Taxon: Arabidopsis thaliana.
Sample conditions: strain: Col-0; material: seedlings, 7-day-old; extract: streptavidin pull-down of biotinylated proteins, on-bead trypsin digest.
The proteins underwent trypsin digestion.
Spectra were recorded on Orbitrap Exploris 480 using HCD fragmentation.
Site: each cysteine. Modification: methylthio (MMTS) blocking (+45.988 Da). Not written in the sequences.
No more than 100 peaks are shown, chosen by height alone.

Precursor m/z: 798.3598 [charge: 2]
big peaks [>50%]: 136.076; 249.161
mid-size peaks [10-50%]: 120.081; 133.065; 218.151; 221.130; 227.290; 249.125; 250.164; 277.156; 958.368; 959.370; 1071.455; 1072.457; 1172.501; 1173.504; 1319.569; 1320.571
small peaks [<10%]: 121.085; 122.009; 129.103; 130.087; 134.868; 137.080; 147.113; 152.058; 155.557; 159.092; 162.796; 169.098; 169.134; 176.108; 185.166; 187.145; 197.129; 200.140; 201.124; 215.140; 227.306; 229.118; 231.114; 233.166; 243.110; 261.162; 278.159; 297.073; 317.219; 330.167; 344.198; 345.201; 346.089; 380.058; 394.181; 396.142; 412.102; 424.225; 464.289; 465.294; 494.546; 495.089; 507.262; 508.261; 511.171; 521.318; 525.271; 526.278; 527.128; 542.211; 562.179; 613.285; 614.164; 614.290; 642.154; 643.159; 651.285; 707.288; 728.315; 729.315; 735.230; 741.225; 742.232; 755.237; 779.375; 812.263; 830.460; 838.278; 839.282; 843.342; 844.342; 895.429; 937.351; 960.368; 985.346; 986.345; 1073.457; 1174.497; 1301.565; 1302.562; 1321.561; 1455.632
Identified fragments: 120.08 [Imm-F]; 121.09 [Imm-F 13C]; 129.10 [y1-18]; 130.09 [y1-17]; 136.08 [Imm-Y]; 137.08 [Imm-Y 13C]; 147.11 [y1]; 187.15 [int(TI-28)]; 197.13 [int(TI-18)]; 200.14 [y2-18]; 201.12 [y2-17]; 215.14 [int(TI)]; 218.15 [y2]; 221.13 [int(FT-28)]; 229.12 [int(ID)]; 231.11 [int(FT-18)]; 233.17 [int(IF-28)]; 249.13 [int(FT)]; 249.16 [a2]; 250.16 [a2 13C]; 261.16 [int(IF)]; 277.16 [b2]; 278.16 [b2 13C]; 297.07 [int(CF)]; 317.22 [y3]; 330.17 [int(TID)]; 346.09 [int(DDD)]; 380.06 [int(DDC)]; 396.14 [int(CFV)]; 412.10 [int(DCF)]; 424.23 [b3]; 464.29 [y4]; 465.29 [y4 13C]; 495.09 [int(DDDC)]; 507.26 [b4-18]; 508.26 [b4-18 13C]; 511.17 [int(DCFV)]; 525.27 [b4]; 526.28 [b4 13C]; 527.13 [int(DDCF)]; 613.29 [y5]; 614.29 [y5 13C]; 651.29 [y11-18(2+)]; 728.32 [y6]; 729.32 [y6 13C]; 843.34 [y7]; 844.34 [y7 13C]; 958.37 [y8]; 959.37 [y8 13C]; 960.37 [y8 13C2]; 1071.46 [y9]; 1072.46 [y9 13C]; 1073.46 [y9 13C2]; 1172.50 [y10]; 1173.50 [y10 13C]; 1174.50 [y10 13C2]; 1301.57 [y11-18]; 1302.56 [y11-18 13C]; 1319.57 [y11]; 1320.57 [y11 13C]
Peptide: YIFTIDDDCFVAK
Posterior probability: 99%
Elemental formula: C73H106N14O22S2 | Calculated mass: 1594.7048 Da | Measured neutral mass: 1594.705 Da | Order taken from the database: Y1-I2